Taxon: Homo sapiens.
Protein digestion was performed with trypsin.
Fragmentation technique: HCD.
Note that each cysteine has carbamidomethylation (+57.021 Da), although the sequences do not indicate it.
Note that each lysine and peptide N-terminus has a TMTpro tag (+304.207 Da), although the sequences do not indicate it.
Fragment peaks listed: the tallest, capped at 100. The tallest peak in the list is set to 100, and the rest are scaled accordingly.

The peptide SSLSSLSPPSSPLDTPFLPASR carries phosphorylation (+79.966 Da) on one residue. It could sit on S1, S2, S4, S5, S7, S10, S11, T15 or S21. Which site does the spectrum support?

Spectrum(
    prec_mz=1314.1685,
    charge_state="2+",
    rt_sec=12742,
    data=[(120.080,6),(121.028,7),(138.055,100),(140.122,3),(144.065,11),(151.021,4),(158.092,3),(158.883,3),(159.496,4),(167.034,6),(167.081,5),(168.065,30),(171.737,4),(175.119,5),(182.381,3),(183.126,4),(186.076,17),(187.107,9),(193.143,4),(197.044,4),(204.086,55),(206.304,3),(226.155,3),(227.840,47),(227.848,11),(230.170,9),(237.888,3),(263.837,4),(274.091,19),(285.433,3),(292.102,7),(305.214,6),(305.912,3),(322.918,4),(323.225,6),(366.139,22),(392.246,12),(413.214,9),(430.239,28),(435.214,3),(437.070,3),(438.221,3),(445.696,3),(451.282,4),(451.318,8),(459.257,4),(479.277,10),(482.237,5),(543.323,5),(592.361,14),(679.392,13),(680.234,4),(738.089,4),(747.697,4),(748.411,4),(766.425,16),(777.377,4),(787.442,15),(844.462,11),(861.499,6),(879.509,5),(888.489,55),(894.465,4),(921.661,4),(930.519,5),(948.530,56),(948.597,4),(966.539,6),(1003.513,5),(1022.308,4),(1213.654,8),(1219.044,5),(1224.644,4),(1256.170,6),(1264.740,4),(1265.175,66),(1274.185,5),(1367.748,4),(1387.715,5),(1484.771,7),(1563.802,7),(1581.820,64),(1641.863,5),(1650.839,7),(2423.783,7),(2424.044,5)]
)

S7 carries the modification: SSLSSLS[Phospho]PPSSPLDTPFLPASR. The ions b5 at 766.425 and b6 at 879.509 fit S7 and not S5. The evidence from b4 at 679.392, b5 at 766.425 and b6 at 879.509 fits S7 and not S4. The ion evidence from y13 at 1387.715, y14 at 1484.771 and y15 at 1581.820 matches a modified S7 and not a modification on S10.

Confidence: near certain
Peaks accounted for: [(120.080, "imm. F"), (158.092, "y1-17"), (175.119, "y1"), (305.214, "cleaved tag"), (392.246, "b1"), (413.214, "y4-17"), (430.239, "y4"), (451.282, "a2"), (459.257, "TPFL internal"), (479.277, "b2"), (543.323, "y5"), (592.361, "b3"), (679.392, "b4"), (748.411, "b5-18"), (766.425, "b5"), (787.442, "y7"), (861.499, "b6-18"), (879.509, "b6"), (888.489, "y8"), (948.530, "b7-98"), (1003.513, "y9"), (1213.654, "y11"), (1265.175, "precursor-98(2+)"), (1387.715, "y13"), (1484.771, "y14"), (1563.802, "y15-18"), (1581.820, "y15"), (1641.863, "b14-98"), (1650.839, "y16-98")]